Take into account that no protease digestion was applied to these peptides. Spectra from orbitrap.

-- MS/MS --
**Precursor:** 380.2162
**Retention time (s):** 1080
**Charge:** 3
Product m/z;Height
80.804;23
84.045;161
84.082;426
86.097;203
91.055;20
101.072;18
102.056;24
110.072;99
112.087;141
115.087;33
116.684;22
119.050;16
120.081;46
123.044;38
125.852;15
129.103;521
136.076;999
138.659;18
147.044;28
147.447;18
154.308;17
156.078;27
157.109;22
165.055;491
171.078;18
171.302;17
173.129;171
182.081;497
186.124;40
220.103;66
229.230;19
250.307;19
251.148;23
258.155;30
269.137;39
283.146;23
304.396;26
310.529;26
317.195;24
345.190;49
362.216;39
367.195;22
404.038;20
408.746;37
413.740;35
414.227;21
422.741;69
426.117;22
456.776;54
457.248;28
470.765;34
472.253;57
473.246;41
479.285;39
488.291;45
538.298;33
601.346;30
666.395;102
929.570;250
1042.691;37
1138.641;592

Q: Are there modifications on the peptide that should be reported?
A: The answer is no.

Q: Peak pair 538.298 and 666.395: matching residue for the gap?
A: Delta = 128.097; match: lysine (K) (residue mass 128.095).

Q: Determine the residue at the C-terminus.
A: Tyrosine (Y)

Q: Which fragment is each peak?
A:
182.081,y1 +Y
538.298,y4 +RSL
666.395,y5 +K
258.155,b2 +RT
345.190,b3 +S
473.246,b4 +Q
601.346,b5 +K
422.741,b7++ +RS
479.285,b8++ +L
413.740,b7-H2O++
414.227,b7-NH3++
470.765,b8-NH3++
317.195,a3
1138.641,prec
84.045,immonium Q-NH3
84.082,immonium K-NH3
86.097,immonium L/I
101.072,immonium Q
112.087,immonium R-NH3
136.076,immonium Y

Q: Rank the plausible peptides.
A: RTSQKRSLY (confidence 99%)

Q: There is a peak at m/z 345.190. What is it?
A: At m/z 345.190: b3, corresponding to the first 3 residues (RTS), charge 1+.

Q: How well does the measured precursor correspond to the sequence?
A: The m/z calculates to 380.2158, so the error is +1.2 ppm.